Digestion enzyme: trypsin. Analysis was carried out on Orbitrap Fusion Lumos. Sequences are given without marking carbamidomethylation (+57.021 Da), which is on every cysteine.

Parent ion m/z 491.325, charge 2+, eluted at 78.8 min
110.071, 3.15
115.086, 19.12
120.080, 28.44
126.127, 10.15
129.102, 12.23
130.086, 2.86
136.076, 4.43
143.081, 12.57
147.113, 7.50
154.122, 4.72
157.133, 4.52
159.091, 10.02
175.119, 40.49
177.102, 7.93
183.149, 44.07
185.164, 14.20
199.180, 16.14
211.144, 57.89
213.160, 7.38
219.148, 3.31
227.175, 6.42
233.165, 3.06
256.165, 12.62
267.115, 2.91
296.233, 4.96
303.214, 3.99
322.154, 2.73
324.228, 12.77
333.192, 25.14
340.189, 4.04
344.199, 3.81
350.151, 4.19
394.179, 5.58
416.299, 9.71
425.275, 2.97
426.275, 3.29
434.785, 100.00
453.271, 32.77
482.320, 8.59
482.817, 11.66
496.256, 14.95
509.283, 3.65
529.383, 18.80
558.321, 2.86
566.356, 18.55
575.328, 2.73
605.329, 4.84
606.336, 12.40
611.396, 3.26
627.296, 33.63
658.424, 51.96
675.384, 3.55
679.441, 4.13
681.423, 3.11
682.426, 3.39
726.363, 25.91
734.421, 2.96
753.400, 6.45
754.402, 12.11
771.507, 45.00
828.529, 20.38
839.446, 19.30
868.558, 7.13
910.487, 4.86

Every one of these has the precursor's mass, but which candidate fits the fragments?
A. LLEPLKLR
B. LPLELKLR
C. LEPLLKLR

LPLELKLR, option B. Matched b and y ions per candidate: 8 for A, 11 for B and 8 for C.

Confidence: probable
Assigned peaks:
  175.119 y1
  416.299 y3
  529.383 y4
  658.424 y5
  771.507 y6
  868.558 y7
  434.785 y7 2+
  211.144 b2
  324.228 b3
  453.271 b4
  566.356 b5
  426.275 y7-NH3 2+
  183.149 a2
  296.233 a3
  425.275 a4
  482.320 p-H2O 2+
  482.817 p-NH3 2+
  340.189 internal PLE